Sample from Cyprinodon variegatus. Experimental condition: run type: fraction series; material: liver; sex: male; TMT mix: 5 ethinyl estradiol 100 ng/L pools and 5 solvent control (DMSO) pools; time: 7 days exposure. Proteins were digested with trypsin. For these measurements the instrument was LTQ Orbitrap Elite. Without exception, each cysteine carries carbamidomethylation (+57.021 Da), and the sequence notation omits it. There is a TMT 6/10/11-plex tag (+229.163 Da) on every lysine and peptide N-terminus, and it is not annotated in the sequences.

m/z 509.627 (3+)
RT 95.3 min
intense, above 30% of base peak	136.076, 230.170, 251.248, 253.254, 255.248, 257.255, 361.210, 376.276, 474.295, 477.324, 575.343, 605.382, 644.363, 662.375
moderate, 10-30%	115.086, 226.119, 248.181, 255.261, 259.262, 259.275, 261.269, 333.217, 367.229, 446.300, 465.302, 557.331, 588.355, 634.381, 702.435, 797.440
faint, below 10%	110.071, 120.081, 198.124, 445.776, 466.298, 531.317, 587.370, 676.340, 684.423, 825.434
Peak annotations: y1 +K 376.276; y2 +T 477.324; y3 +Q 605.382; y4 +P 702.435; b1 +M 361.210; b2 +L 474.295; b3 +T 575.343; b4 +S 662.375; b5 +Y 825.434; y3-18 587.370; y3-17 588.355; y4-18 684.423; b3-18 557.331; b4-18 644.363; a1 333.217; a2 446.300; a4 634.381; a5 797.440; internal PQ-28 198.124; internal PQ 226.119; imm. Y 136.076; intact tag 230.170
Sequence: MLTSYPQTK
Chance of being right: 0.99
PTMs: only the fixed ones
Elemental formula: C63[13C]8H117N13[15N]2O19S
Calculated mass: 1525.8580 Da
Bonds covered: 8 of 8
Protein match: Hemoglobin subunit alpha-A (A0A3Q2D3G2)
Position in protein: 33-41
Organism: Cyprinodon variegatus
Precursor neutral mass: 1525.859 Da